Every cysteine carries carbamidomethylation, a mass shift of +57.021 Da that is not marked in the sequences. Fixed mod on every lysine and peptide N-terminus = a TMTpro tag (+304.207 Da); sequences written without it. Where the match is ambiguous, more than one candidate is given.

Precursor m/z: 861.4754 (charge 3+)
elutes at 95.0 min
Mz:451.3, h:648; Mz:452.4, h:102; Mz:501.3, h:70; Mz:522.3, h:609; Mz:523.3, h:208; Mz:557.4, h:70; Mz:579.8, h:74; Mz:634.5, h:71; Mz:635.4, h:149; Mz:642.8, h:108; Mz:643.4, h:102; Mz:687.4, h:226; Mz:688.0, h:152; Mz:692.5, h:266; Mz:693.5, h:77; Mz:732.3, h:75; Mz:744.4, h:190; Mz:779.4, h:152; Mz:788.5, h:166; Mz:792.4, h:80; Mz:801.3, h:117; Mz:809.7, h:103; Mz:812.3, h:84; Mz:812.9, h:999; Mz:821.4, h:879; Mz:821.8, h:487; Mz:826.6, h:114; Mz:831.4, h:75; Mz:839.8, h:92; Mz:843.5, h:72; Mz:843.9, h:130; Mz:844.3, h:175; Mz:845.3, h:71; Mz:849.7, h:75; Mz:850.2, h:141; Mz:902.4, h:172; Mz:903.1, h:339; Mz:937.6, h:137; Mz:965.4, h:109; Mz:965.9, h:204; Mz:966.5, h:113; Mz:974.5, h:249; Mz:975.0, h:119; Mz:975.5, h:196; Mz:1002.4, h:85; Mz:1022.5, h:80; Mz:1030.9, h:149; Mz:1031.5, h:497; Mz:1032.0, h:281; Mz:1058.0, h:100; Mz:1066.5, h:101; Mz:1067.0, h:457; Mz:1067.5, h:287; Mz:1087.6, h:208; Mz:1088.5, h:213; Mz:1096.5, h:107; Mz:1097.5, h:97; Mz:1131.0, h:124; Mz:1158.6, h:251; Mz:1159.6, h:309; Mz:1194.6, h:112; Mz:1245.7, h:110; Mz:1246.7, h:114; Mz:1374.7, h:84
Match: AGAIDELLASGALDDSSGLAK
How sure: very high
Modified residues: only the fixed ones
Molecular formula: C99[13C]14H190N24[15N]4O39
Precursor mass error: -2.0 ppm
Intensity explained: 41%
Protein match: PspA/IM30 family protein (KY5_2152c, A0A291Q5U6)
Position in protein: 181-201
Species: Streptomyces formicae
Peak assignments: 451.3 [y1] | 452.4 [y1 isotope] | 522.3 [y2] | 523.3 [y2 isotope] | 579.8 [b9++] | 635.4 [y3] | 642.8 [b11-H2O++] | 687.4 [b12++] | 692.5 [y4] | 693.5 [y4 isotope] | 732.3 [b5] | 744.4 [b13++] | 779.4 [y5] | 792.4 [b14-H2O++] | 843.5 [b6-H2O] | 850.2 [b15-H2O++] | 902.4 [b16++] | 974.5 [b7 or b18++] | 1031.5 [b19++] | 1067.0 [b20++] | 1087.6 [b8] | 1096.5 [y8] | 1158.6 [b9] | 1245.7 [b10]

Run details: Organism: Streptomyces formicae. Digestion protease: trypsin. The spectra come from Orbitrap Eclipse, and fragmentation was by CID. Fragment m/z values are accurate only to about 0.5.